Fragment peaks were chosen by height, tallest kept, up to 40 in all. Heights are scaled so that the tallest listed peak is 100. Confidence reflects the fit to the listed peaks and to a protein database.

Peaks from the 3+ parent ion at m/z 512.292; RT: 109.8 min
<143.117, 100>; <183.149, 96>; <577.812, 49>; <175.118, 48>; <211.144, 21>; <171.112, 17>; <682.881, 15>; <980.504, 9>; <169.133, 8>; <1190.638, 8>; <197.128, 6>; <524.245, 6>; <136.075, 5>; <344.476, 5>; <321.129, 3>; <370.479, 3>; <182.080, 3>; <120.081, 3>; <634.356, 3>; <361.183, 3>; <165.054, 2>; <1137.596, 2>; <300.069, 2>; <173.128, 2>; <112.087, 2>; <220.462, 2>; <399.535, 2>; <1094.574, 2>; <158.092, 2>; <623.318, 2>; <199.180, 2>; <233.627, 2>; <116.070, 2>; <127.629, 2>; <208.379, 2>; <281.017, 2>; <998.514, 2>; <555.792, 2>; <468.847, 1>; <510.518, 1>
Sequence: unknown
Precursor neutral mass: 1533.854 Da

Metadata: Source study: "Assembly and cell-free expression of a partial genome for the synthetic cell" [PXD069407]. Sample conditions: material: cell-free expression reaction (PURE system); time: 16 h at 37 °C; extract: tryptic digest. The digestion used trypsin. MS instrument: Q Exactive.